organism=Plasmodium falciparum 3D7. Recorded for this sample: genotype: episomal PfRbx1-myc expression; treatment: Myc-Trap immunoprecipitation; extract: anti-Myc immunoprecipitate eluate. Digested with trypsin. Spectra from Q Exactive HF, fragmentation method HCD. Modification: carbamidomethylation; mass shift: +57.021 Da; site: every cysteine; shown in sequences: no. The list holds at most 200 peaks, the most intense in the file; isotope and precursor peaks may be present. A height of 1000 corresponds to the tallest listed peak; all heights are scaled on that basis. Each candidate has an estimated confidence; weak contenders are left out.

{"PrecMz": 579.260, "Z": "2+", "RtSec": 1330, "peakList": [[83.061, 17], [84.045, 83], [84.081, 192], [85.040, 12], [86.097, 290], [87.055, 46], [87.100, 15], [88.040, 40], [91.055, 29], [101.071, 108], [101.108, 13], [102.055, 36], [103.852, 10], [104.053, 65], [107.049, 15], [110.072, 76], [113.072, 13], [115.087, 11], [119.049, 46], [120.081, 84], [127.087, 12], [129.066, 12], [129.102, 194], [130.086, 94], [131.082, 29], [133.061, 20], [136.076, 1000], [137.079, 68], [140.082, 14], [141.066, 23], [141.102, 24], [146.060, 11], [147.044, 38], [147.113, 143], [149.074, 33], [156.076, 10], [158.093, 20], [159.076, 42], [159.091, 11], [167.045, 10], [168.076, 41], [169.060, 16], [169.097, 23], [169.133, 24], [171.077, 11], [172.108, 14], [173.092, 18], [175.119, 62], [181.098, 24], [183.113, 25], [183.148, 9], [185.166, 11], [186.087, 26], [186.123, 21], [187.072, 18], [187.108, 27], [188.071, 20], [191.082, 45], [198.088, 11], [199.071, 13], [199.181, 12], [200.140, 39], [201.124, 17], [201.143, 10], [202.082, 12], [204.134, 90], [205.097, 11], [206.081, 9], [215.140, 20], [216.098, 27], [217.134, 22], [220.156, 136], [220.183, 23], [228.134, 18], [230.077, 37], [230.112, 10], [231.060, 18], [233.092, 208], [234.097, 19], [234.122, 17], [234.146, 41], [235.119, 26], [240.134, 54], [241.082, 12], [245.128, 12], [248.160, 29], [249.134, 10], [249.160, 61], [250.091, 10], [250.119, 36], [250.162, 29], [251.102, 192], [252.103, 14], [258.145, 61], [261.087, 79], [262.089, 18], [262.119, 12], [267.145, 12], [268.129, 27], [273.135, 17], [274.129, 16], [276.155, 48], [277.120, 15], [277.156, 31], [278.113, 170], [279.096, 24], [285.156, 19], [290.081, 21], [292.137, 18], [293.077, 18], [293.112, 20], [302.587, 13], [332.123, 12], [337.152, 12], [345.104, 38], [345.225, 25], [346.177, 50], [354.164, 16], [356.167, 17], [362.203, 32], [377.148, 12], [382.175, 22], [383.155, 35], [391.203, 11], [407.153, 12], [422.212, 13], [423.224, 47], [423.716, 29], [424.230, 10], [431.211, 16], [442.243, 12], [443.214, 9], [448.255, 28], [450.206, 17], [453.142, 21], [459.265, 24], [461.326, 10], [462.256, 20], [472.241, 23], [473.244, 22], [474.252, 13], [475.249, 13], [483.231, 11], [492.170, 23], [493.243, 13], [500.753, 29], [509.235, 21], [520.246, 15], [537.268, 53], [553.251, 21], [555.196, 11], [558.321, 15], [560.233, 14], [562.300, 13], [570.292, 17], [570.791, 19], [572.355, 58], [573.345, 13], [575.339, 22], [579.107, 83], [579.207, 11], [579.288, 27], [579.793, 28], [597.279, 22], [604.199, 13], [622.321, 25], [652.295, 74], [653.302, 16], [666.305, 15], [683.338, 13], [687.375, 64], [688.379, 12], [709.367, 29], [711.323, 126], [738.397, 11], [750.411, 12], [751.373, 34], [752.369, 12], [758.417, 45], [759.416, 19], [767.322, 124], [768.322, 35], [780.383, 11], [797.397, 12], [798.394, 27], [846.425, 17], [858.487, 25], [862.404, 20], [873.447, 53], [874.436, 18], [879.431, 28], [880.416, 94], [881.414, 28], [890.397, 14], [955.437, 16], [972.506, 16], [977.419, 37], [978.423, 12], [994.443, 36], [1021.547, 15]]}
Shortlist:
1. YNIDDNFEK - very strong, 99%
Modifications: none
Chemical formula: C51H72N12O19
Monoisotopic mass: 1156.5037 Da
Share of listed intensity explained: 45%
Bonds covered: 8 of 8
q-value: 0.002
Annotated peaks: 147.113 is y1, 276.155 is y2, 423.224 is y3, 537.268 is y4, 652.295 is y5, 767.322 is y6, 994.443 is y8, 278.113 is b2, 391.203 is b3, 129.102 is y1-H2O, 130.086 is y1-NH3, 258.145 is y2-H2O, 520.246 is y4-NH3, 862.404 is y7-H2O, 977.419 is y8-NH3, 261.087 is b2-NH3, 250.119 is a2, 200.140 is int(NI-CO), 202.082 is int(DN-CO), 228.134 is int(NI), 230.077 is int(DN), 231.060 is int(DD), 234.122 is int(NF-CO), 262.119 is int(NF), 277.120 is int(FE), 345.104 is int(DDN), 377.148 is int(DNF), 492.170 is int(DDNF), 84.045 is immonium E-H2O, 84.081 is immonium K-NH3, 86.097 is immonium L/I, 87.055 is immonium N, 88.040 is immonium D, 101.108 is immonium K, 102.055 is immonium E, 120.081 is immonium F, 136.076 is immonium Y, 87.100 is immonium L/I isotope, 137.079 is immonium Y isotope, 201.143 is int(NI-CO) isotope, 262.089 is b2-NH3 isotope, 424.230 is y3 isotope, 653.302 is y5 isotope, 768.322 is y6 isotope, 978.423 is y8-NH3 isotope